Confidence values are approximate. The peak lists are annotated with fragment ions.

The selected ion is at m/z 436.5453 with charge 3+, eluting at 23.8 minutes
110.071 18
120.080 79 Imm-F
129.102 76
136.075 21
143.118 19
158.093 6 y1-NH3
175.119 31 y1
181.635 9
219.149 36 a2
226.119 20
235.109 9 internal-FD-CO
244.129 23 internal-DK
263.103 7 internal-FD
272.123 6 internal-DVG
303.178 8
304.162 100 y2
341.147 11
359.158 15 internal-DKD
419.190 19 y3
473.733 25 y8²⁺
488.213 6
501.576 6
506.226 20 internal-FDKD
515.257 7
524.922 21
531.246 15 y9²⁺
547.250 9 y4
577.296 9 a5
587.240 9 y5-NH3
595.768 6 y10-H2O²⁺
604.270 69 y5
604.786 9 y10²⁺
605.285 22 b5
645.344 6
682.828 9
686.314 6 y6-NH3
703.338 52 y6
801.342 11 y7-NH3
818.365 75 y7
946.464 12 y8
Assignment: VFDKDVGQDER [firm, 99%]
Modifications: none
Formula: C55H86N16O21
Calculated mass: 1306.6153 Da
Mass error: -1.0 ppm
Explained intensity: 74%
Backbone bonds with an ion: 10 of 10
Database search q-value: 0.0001
Specificity: one end was not made by the enzyme

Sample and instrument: The origin of the sample is Arabidopsis thaliana. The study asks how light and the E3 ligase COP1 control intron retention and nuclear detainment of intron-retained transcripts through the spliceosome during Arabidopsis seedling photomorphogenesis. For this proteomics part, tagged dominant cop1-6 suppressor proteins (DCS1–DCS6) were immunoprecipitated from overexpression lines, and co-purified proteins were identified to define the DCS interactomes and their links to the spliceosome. Sample conditions: genotype: DCS1 overexpression (YFP tag); treatment: immunoprecipitation bait DCS1 (YFP tag). Peptides were generated by digestion with trypsin. Tandem mass spectra were obtained on Orbitrap Fusion by means of HCD fragmentation.